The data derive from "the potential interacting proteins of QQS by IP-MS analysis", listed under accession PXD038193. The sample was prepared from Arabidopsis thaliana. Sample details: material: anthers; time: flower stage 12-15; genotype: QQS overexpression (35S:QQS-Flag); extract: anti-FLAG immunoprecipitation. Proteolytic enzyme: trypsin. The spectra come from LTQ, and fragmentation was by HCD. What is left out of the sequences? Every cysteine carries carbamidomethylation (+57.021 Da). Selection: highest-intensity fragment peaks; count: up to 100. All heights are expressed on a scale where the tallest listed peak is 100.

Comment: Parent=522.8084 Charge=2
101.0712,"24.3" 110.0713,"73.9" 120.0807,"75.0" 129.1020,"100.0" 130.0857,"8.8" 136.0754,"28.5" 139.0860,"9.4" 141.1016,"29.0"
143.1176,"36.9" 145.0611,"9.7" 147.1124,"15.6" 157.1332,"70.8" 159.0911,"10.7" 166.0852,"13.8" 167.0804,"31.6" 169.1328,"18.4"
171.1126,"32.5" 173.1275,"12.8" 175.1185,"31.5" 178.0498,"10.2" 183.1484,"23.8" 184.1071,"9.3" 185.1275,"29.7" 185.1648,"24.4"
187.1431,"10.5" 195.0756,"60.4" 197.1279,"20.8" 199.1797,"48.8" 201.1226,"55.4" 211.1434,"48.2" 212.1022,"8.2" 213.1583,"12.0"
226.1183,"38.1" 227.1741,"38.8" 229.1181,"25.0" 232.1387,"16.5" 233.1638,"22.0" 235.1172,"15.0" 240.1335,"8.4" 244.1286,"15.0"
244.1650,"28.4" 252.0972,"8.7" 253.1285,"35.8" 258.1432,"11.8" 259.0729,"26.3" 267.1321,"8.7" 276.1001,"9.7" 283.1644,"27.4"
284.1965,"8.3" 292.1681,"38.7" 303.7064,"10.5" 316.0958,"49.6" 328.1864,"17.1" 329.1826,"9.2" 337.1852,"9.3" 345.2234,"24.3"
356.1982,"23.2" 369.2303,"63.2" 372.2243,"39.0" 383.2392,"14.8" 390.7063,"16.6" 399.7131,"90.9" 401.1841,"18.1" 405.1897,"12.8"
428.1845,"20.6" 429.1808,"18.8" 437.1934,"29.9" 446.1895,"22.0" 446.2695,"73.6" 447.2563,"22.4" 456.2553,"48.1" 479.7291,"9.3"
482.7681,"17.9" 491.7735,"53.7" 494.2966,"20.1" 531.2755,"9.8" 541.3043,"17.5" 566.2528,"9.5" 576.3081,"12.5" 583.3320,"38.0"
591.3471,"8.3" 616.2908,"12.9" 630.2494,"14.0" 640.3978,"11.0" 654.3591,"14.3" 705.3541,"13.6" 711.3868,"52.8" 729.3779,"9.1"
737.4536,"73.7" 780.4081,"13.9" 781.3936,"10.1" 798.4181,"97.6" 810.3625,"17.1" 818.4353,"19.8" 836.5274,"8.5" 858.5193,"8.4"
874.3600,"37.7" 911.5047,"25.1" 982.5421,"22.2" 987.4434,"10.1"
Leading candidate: LLLEGFPQK
Match confidence: 0.45
Other contenders: LLIEGFPQK (prob. 0.45)
Neutral mass: 1043.602 Da
What each peak is, taking the likeliest candidate: y1 = 147.1124; y3 = 372.2243; y5 = 576.3081; y6 = 705.3541; y7 = 818.4353; b2 = 227.1741; y1-H2O = 129.1020; y1-NH3 = 130.0857; y2-NH3 = 258.1432; a2 = 199.1797; imm(Q) = 101.0712; imm(F) = 120.0807